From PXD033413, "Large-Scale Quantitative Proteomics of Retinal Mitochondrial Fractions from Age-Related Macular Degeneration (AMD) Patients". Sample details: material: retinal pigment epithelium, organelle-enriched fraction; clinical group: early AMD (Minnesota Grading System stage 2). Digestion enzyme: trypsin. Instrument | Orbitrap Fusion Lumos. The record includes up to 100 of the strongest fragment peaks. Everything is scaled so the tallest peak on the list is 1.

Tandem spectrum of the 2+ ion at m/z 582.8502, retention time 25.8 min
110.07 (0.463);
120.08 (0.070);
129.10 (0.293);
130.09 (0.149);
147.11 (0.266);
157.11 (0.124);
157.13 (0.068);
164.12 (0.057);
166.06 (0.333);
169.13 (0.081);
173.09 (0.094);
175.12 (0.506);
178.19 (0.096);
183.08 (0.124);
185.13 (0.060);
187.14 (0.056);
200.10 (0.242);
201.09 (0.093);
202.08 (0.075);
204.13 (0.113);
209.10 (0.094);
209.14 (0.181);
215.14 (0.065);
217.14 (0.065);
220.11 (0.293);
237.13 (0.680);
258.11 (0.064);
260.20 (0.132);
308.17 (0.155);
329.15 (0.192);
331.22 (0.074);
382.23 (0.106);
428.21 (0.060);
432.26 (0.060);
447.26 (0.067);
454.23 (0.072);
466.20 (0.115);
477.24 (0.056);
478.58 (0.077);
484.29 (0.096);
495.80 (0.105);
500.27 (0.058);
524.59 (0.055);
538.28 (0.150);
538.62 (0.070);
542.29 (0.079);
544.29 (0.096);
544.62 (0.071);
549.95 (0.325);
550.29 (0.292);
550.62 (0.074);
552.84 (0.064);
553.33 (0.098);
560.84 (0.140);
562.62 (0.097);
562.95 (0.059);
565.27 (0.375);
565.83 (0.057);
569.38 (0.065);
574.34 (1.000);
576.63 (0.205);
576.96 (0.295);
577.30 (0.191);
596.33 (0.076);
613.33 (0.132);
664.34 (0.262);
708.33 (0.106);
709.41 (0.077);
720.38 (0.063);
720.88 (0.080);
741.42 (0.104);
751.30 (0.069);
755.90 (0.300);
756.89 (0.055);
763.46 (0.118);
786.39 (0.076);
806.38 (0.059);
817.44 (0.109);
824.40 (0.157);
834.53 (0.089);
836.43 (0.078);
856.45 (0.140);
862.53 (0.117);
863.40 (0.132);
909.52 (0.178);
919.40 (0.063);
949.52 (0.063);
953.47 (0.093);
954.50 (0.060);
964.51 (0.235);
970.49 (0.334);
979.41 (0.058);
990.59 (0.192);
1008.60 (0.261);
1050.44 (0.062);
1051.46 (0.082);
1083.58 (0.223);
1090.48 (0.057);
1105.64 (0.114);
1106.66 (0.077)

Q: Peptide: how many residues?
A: 10 amino acid residues.

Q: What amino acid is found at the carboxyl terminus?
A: R, that is, arginine.

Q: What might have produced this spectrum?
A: RVTVLGHVQR, 99%

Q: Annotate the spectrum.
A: immonium H at 110.07; y1-H2O at 157.11; y1 at 175.12; int(LGH) at 308.17; b7^2 at 382.23; b9^2 at 495.80; b5 at 569.38; prec-NH3^2 at 574.34; y5 at 596.33; y6 at 709.41; b7 at 763.46; a8 at 834.53; b8 at 862.53; y8 at 909.52; b9 at 990.59; y9 at 1008.60

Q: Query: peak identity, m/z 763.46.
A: Peak m/z 763.46 -> b7: the first 7 residues (RVTVLGH), charge 1+.

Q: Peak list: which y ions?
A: y1, y5, y6, y8 and y9.

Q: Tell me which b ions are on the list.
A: b5, b7, b8 and b9.

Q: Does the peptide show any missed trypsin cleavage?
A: It contains 1, located after R1.